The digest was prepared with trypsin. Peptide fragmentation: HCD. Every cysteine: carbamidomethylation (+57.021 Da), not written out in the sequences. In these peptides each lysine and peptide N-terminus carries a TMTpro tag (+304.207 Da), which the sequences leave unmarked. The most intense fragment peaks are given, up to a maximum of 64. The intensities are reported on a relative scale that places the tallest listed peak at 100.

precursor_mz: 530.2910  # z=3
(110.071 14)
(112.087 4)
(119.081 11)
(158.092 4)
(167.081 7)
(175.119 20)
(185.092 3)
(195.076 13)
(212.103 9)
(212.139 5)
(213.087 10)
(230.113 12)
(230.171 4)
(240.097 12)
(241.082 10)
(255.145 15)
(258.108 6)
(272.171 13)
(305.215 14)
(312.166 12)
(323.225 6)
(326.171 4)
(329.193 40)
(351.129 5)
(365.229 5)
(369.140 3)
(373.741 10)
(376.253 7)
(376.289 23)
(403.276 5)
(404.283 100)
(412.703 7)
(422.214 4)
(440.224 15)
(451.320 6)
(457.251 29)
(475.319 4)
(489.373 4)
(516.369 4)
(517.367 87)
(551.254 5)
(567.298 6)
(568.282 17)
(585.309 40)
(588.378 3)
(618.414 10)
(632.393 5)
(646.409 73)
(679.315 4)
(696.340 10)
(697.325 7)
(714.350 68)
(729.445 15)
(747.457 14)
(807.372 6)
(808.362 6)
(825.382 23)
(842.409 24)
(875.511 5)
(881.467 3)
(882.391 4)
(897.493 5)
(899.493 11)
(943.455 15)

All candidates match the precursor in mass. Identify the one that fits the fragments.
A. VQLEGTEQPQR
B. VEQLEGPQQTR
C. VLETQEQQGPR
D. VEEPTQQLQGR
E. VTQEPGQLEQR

VLETQEQQGPR, labeled C.

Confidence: near certain, 99%
Labelled peaks:
m/z 112.087: immonium R-NH3
m/z 158.092: y_1-NH3+
m/z 175.119: y_1+
m/z 212.103: int TQ-H2O
m/z 230.113: int TQ
m/z 240.097: int QE-H2O
m/z 255.145: y_2-NH3+
m/z 258.108: int QE
m/z 272.171: y_2+
m/z 305.215: cleaved tag
m/z 312.166: y_3-NH3+
m/z 329.193: y_3+
m/z 376.289: a_1+
m/z 404.283: b_1+
m/z 412.703: y_7-H2O++
m/z 440.224: y_4-NH3+
m/z 457.251: y_4+
m/z 489.373: a_2+
m/z 517.367: b_2+
m/z 568.282: y_5-NH3+
m/z 585.309: y_5+
m/z 618.414: a_3+
m/z 646.409: b_3+
m/z 696.340: y_6-H2O+
m/z 697.325: y_6-NH3+
m/z 714.350: y_6+
m/z 729.445: b_4-H2O+
m/z 747.457: b_4+
m/z 825.382: y_7-NH3+
m/z 842.409: y_7+
m/z 875.511: b_5+
m/z 943.455: y_8+